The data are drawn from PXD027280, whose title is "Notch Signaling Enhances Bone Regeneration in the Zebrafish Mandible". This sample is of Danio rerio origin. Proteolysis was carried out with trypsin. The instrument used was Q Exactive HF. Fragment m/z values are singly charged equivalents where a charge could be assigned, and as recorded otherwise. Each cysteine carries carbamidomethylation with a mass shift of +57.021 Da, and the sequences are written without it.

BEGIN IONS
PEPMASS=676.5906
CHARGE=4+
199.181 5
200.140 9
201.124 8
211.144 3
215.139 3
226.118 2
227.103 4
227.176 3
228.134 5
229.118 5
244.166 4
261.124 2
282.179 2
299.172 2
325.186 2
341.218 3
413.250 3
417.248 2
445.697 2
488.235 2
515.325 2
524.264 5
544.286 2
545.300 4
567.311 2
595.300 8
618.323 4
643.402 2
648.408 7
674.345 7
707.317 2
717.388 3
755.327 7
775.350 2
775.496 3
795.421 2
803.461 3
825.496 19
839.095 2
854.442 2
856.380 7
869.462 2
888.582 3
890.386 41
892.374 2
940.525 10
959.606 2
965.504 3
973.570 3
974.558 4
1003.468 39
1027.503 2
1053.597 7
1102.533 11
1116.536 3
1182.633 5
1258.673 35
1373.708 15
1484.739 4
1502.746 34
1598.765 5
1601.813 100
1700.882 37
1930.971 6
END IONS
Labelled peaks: 1601.813 y13 | 890.386 b8 | 1003.468 b9 | 1700.882 y14 | 1258.673 y10 | 1502.746 y12 | 1373.708 y11 | 1102.533 b10 | 201.124 int TV | 674.345 y5 | 229.118 int DL | 1484.739 y12-H2O | 545.300 y4 | 445.697 b8²⁺ | 775.350 b7 | 417.248 y3 | 839.095 y21³⁺
Leading candidate: STSREDVDLVVEDLRDTVEQLER
Conf.: very strong, 99%
Modifications: none
Molecular formula: C111H187N33O45
Explained intensity: 65%
Cleavages seen: 11 of 22
Precursor neutral mass: 2702.333 Da